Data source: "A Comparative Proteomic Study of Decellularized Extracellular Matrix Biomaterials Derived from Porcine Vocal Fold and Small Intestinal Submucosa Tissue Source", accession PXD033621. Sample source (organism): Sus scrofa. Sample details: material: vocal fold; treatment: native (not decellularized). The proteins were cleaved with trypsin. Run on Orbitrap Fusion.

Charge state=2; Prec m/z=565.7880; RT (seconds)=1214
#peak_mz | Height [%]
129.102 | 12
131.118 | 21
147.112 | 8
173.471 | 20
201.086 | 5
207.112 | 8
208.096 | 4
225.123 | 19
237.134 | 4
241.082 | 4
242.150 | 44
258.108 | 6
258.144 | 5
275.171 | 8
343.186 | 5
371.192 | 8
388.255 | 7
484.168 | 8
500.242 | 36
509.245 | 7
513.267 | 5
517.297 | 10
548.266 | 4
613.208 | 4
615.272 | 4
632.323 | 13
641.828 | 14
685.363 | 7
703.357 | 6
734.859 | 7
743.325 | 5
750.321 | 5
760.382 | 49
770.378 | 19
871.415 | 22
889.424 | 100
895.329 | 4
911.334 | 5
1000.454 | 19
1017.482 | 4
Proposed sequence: IQEGADELQK
Confidence: 0.99
Mods: none
Theoretical neutral mass: 1129.5615 Da
Precursor mass error: -0.1 ppm
Bond coverage: 9 of 9
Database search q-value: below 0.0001
Neutral mass: 1129.561 Da
Fragment annotation: y1-H2O 129.10; y1 147.11; b2-NH3 225.12; b2 242.15; QE internal 258.11; y2-NH3 258.14; y2 275.17; b3 371.19; y3 388.26; y9-H2O^2 500.24; y9^2 509.25; y4 517.30; y5 632.32; y6 703.36; b7 743.33; y7 760.38; y8-H2O 871.42; y8 889.42; y9-NH3 1000.45; y9 1017.48